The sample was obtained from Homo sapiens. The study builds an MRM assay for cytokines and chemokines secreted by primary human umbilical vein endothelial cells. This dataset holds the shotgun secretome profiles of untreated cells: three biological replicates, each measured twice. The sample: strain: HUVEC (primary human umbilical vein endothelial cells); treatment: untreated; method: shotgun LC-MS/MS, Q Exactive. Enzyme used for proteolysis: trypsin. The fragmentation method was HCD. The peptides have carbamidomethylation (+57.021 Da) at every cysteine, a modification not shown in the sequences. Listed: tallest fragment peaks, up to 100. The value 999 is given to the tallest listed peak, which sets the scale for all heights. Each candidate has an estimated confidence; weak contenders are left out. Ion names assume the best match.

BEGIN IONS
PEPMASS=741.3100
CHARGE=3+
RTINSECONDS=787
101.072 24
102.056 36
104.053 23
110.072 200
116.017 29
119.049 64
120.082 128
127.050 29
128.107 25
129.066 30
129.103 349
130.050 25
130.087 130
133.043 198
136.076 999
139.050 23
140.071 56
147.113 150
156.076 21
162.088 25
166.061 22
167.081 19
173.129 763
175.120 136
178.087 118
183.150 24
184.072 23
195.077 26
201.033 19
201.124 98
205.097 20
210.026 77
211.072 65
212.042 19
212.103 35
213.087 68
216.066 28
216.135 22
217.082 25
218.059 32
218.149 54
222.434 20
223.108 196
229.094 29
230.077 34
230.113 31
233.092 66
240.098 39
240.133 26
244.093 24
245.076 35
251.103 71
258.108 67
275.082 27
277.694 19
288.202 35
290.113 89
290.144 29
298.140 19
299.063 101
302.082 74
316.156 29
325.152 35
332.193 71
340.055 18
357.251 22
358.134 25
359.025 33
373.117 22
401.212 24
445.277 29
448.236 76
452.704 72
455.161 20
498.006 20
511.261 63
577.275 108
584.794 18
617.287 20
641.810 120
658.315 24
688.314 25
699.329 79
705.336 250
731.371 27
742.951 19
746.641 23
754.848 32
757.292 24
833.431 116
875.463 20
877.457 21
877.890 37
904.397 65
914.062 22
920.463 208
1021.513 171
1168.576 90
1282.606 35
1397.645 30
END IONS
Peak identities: 175.120 (y(1)) | 288.202 (y(2)) | 448.236 (y(3)) | 577.275 (y(4)) | 705.336 (y(5)) | 833.431 (y(6)) | 920.463 (y(7)) | 1021.513 (y(8)) | 511.261 (y(8)^2) | 1168.576 (y(9)) | 584.794 (y(9)^2) | 1282.606 (y(10)) | 641.810 (y(10)^2) | 1397.645 (y(11)) | 699.329 (y(11)^2) | 877.890 (y(15)^2) | 251.103 (b(2)) | 688.314 (y(5)-NH3) | 754.848 (y(12)-H2O^2) | 233.092 (b(2)-H2O) | 290.113 (b(3)-H2O) | 223.108 (a(2)) | 216.135 (int. SK) | 217.082 (int. EN(deam)-CO) | 218.059 (int. GC) | 229.094 (int. GGN) | 230.077 (int. N(deam)N) | 230.113 (int. QE-CO) | 240.098 (int. QE-H2O) | 244.093 (int. NE) | 245.076 (int. EN(deam)) | 258.108 (int. QE) | 275.082 (int. GCG) | 358.134 (int. GGNE) | 101.072 (immonium Q) | 102.056 (immonium E) | 120.082 (immonium F) | 133.043 (immonium C(cam)) | 136.076 (immonium Y)
Proposed peptide: YSGCGGNEN(deam)NFTSKQECLR (0.90); or YSGCGGNENN(deam)FTSKQECLR (0.05)
Monoisotopic mass: 2220.9164 Da
Precursor error: -3.7 ppm
Matched intensity: 52%
Protein: Tissue factor pathway inhibitor (TFPI, P10646)
Position in protein: 247-265